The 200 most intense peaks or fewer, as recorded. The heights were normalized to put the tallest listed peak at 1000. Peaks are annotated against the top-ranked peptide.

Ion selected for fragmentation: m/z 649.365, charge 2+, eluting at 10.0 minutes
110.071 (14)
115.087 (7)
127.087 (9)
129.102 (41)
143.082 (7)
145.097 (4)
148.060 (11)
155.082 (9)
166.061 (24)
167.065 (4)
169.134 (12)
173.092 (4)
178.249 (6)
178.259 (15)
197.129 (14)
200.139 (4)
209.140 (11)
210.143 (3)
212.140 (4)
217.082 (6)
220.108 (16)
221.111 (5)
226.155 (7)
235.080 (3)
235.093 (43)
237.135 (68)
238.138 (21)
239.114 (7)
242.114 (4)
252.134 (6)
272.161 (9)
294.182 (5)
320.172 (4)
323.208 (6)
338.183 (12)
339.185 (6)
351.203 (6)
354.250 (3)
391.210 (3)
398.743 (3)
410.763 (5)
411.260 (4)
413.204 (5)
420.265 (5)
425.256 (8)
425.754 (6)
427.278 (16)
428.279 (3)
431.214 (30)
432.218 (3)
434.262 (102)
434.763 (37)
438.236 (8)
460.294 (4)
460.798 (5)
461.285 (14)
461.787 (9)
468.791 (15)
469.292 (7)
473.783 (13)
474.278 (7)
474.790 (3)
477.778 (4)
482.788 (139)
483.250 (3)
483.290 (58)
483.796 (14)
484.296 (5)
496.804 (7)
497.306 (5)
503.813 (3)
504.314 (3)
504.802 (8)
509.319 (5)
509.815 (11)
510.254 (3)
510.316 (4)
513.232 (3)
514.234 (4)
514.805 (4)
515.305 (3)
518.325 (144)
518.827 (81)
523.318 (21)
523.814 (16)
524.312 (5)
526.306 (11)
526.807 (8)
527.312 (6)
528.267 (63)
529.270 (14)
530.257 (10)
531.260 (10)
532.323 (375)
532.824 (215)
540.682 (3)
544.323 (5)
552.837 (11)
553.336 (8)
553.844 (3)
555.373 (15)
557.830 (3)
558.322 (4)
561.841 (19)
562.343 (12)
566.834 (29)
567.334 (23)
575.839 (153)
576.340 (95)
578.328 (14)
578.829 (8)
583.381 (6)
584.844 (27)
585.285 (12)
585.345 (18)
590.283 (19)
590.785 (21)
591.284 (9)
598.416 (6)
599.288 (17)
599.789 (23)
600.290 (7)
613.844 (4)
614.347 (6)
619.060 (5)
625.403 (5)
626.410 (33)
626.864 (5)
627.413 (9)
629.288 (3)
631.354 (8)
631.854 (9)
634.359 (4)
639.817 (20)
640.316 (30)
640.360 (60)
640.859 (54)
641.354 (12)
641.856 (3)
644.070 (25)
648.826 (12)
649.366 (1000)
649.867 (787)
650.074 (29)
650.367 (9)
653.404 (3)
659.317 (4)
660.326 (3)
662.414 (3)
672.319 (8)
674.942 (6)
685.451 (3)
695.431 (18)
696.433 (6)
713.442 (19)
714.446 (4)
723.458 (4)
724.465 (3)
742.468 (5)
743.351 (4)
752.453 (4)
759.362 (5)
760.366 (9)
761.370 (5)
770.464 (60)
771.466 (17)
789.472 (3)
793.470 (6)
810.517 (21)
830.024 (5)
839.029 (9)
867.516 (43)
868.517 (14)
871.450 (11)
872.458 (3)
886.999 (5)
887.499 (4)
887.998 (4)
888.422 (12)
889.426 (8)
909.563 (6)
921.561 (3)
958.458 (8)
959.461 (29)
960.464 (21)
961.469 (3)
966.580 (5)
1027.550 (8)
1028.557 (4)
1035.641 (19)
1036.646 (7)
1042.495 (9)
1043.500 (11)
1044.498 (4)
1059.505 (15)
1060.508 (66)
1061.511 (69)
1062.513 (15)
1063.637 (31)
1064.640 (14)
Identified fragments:
649.37 → p^2
649.87 → p^2 iso1
532.32 → b11^2
532.82 → b11^2 iso1
575.84 → b12^2
482.79 → b10^2
434.26 → b9^2
576.34 → b12^2 iso1
528.27 → y5
640.36 → p-H2O^2
770.46 → b8
483.29 → b10^2 iso1
640.86 → p-H2O^2 iso1
235.09 → y2
867.52 → b9
434.76 → b9^2 iso1
626.41 → b6
1063.64 → b11
431.21 → y4
566.83 → b12-H2O^2
567.33 → b12-H2O^2 iso1
523.32 → b11-H2O^2
1035.64 → a11
713.44 → b7
695.43 → b7-H2O
771.47 → b8 iso1
427.28 → b4
555.37 → b5
483.80 → b10^2 iso2
197.13 → internal PV
868.52 → b9 iso1
578.33 → y11^2
1064.64 → b11 iso1
529.27 → y5 iso1
473.78 → b10-H2O^2
169.13 → internal PV-CO
585.29 → y6
148.06 → y1
871.45 → y9
627.41 → b6 iso1
650.37 → p^2 iso2
155.08 → internal GP
127.09 → internal GP-CO
672.32 → y7
578.83 → y11^2 iso1
425.26 → b9-H2O^2
1027.55 → y10
115.09 → a2
143.08 → b2
474.28 → b10-NH3^2
1036.65 → a11 iso1
614.35 → y12^2 iso1
598.42 → a6
696.43 → b7-H2O iso1
217.08 → y2-H2O
351.20 → internal GPPV
252.13 → internal GPP
425.75 → b9-H2O^2 iso1
294.18 → internal PPV
484.30 → b10^2 iso3
742.47 → a8
413.20 → y4-H2O
743.35 → y8
613.84 → y12^2
714.45 → b7 iso1
1028.56 → y10 iso1
200.14 → internal AK
752.45 → b8-H2O
242.11 → internal SGP
872.46 → y9 iso1
428.28 → b4 iso1
510.25 → y5-H2O
432.22 → y4 iso1
685.45 → a7
Top candidate: AAKRKASGPPVSE (99%)
PTMs: none | Formula: C55H96N18O18 | Theoretical neutral mass: 1296.7150 Da | Protein's organism: Homo sapiens | Measured neutral mass: 1296.715 Da | Termini: one end was not made by the enzyme

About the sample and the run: The sample was obtained from Homo sapiens. Experimental condition: material: cell lysate affinity pull-down; extract: anti-HA pull-down. Protein cleavage by Glu-C. Fragmentation was carried out by HCD, with Orbitrap Fusion Lumos as the instrument.